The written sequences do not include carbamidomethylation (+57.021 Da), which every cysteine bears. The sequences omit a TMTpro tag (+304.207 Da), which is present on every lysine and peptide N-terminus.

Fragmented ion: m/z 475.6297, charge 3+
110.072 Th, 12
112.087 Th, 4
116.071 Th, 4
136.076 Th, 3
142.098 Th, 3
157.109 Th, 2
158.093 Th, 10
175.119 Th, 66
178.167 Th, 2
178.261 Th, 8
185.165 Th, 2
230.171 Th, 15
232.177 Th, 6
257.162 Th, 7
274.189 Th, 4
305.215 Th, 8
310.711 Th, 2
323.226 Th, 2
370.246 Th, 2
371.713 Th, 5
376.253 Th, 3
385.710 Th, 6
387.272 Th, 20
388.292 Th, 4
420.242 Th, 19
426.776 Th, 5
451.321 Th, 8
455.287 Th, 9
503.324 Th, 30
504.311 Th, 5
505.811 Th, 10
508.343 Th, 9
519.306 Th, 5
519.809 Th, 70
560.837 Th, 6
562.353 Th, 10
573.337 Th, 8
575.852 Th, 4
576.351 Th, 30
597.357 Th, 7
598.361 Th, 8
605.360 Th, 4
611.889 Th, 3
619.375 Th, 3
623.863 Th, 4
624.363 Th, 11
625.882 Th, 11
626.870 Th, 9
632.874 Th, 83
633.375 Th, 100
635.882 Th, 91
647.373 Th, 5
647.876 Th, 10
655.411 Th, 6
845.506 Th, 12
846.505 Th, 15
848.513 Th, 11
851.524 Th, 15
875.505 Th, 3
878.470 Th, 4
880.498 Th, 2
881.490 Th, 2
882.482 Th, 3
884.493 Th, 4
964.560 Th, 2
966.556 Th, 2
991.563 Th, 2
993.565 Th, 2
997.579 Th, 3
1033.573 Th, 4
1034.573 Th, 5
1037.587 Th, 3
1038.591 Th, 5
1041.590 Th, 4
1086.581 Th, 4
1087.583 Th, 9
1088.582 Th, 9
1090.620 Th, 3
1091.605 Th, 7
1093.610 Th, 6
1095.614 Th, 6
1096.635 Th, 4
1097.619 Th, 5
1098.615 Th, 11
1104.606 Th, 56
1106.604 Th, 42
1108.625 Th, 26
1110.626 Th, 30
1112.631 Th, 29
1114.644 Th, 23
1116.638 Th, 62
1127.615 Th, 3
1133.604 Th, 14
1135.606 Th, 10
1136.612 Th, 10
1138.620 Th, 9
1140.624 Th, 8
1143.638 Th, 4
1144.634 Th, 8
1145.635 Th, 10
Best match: DKGEIVR
How sure: 0.98
Alternative assignments: none in contention
Modified residues: only the fixed ones
Monoisotopic mass: 1423.8644 Da
Precursor error: +2.0 ppm
Cleavages seen: 6 of 6
Fragment annotation:
519.809 → b(4)^2+
175.119 → y(1)
503.324 → y(6)^2+
576.351 → b(5)^2+
387.272 → y(3)
420.242 → b(1)
625.882 → b(6)^2+
158.093 → y(1)-NH3
455.287 → b(3)^2+
305.215 → tag ion
573.337 → y(5)
257.162 → y(2)-NH3
426.776 → b(2)^2+
274.189 → y(2)
112.087 → R-NH3 immonium
619.375 → KGE internal
157.109 → y(1)-H2O
370.246 → y(3)-NH3

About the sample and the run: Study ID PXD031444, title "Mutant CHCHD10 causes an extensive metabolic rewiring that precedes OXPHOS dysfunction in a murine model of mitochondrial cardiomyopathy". The sample under study is from Mus musculus. Sample details: material: heart. Proteolysis: trypsin. Measured on Orbitrap Fusion Lumos (HCD).